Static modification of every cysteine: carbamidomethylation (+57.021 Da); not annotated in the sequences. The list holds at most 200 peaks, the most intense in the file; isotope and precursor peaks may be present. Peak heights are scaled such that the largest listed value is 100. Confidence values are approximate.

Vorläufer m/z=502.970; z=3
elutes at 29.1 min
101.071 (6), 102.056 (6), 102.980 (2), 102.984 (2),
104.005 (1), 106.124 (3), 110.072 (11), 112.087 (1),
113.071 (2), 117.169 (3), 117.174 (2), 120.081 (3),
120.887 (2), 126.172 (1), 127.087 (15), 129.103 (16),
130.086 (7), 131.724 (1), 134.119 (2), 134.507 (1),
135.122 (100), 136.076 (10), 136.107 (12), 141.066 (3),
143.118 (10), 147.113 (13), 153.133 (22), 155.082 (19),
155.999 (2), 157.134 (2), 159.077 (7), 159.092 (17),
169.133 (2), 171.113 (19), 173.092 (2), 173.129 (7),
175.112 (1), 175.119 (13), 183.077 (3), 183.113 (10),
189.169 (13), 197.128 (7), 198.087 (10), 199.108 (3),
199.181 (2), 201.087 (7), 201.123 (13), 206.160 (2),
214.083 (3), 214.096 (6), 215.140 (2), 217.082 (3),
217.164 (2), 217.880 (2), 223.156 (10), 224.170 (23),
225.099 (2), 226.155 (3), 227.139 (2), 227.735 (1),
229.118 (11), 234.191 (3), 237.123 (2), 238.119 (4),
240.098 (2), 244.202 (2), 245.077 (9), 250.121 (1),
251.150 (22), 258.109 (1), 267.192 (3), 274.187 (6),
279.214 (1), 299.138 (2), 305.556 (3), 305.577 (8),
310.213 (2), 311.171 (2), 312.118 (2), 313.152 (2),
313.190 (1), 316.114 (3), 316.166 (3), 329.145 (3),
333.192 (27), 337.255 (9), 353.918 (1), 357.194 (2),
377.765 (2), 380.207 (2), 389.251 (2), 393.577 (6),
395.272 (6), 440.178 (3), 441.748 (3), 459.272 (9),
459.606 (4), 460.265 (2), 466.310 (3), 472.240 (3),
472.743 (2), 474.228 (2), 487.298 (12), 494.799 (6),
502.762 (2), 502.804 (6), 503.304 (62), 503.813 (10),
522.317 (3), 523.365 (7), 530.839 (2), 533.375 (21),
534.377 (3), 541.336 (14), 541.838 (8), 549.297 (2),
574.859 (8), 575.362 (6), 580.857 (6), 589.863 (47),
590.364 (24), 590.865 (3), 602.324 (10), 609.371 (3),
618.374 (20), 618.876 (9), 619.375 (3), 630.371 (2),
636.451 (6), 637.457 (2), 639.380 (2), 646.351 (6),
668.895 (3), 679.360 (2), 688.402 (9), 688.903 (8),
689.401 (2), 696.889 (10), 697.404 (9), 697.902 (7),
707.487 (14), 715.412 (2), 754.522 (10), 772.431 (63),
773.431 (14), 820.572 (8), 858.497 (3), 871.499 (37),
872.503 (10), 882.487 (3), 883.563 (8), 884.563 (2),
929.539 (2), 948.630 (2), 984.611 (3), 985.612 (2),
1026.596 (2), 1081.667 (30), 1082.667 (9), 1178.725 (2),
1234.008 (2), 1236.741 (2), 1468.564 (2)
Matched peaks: 153.133 [y1]; 224.170 [y2]; 337.255 [y3]; 533.375 [y5]; 267.192 [y5^2+]; 754.522 [y7]; 377.765 [y7^2+]; 883.563 [y8]; 984.611 [y9]; 1081.667 [y10]; 541.336 [y10^2+]; 1178.725 [y11]; 589.863 [y11^2+]; 618.374 [y12^2+]; 668.895 [y13^2+]; 697.404 [y14^2+]; 171.113 [b2]; 135.122 [y1-H2O]; 136.107 [y1-NH3]; 206.160 [y2-H2O]; 580.857 [y11-H2O^2+]; 609.371 [y12-H2O^2+]; 688.402 [y14-H2O^2+]; 311.171 [b4-H2O]; 143.118 [a2]; 310.213 [PVI internal]; 313.152 [GTGP internal]; 549.297 [PTESK[+6.0201] internal]; 646.351 [PPTESK[+6.0201] internal]; 102.056 [immonium E]; 534.377 [y5 13C]; 541.838 [y10^2+ 13C]; 590.364 [y11^2+ 13C]; 590.865 [y11^2+ 13C2]; 618.876 [y12^2+ 13C]; 619.375 [y12^2+ 13C2]; 688.903 [y14-H2O^2+ 13C]; 689.401 [y14-H2O^2+ 13C2]; 697.902 [y14^2+ 13C]; 884.563 [y8 13C]; 985.612 [y9 13C]; 1082.667 [y10 13C]
ID: IGTGPPTESK[+6.0201]PVIAK[+6.0201]
Certainty: high, 99%
PTMs: a heavy SILAC label on K10 and a heavy SILAC label on K15
Formula: C55[13C]12H115N17O21
Protein's organism: Mus musculus
Precursor neutral mass: 1505.888 Da
Order not fixed by the main ion series: S9-K10, P11-V12

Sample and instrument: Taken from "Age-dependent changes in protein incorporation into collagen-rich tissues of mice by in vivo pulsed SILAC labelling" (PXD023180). Organism: Mus musculus. Conditions of this sample: treatment: pulsed SILAC heavy lysine diet. Enzyme used for proteolysis: trypsin. Frag. method: HCD.